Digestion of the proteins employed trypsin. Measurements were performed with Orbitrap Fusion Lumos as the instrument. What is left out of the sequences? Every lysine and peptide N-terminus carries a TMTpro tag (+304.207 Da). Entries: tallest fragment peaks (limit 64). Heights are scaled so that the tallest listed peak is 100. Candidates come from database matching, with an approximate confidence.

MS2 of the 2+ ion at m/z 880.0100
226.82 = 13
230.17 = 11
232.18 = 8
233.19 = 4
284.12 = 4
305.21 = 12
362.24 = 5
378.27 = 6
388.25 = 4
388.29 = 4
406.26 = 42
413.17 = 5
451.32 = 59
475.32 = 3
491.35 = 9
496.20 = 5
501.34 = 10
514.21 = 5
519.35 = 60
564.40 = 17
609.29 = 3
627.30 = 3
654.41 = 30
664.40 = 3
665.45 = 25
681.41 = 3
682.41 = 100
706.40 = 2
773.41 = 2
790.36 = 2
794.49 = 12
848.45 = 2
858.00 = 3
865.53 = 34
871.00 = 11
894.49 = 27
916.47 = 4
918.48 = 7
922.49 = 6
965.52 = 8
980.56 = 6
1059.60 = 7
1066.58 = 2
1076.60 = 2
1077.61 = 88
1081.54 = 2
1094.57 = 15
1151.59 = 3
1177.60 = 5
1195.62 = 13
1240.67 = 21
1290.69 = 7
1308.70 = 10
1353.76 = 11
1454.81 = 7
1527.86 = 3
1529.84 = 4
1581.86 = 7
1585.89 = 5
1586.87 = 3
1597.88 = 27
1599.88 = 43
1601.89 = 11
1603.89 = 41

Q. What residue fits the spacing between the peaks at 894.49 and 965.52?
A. The gap is 71.03, which matches alanine (A), residue mass 71.04.

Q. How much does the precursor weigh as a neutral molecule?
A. 1758.005 Da, which is the difference m/z − 1.00728 multiplied by 2.

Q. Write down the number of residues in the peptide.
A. Peptide length = 10 residues.

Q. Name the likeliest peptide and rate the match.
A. TLYPDAETIK
Match confidence: 99%
Other contenders: none close

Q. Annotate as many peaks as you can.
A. 284.12 = internal-PDA; 305.21 = intact tag; 378.27 = a1; 406.26 = b1; 413.17 = internal-PDAE; 451.32 = y1; 491.35 = a2; 501.34 = b2-H2O; 514.21 = internal-PDAET; 519.35 = b2; 564.40 = y2; 627.30 = internal-PDAETI; 654.41 = a3; 664.40 = b3-H2O; 665.45 = y3; 682.41 = b3; 794.49 = y4; 865.53 = y5; 871.00 = prec-H2O++; 894.49 = b5; 965.52 = b6; 980.56 = y6; 1059.60 = y7-H2O; 1066.58 = a7; 1077.61 = y7; 1094.57 = b7; 1177.60 = b8-H2O; 1195.62 = b8; 1240.67 = y8; 1290.69 = b9-H2O; 1308.70 = b9; 1353.76 = y9

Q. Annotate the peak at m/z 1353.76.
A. That peak, m/z 1353.76, is y9: the last 9 residues (LYPDAETIK), charge 1+.

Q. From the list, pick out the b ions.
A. b1, b2, b3, b5, b6, b7, b8 and b9.

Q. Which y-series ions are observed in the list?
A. y1, y2, y3, y4, y5, y6, y7, y8 and y9.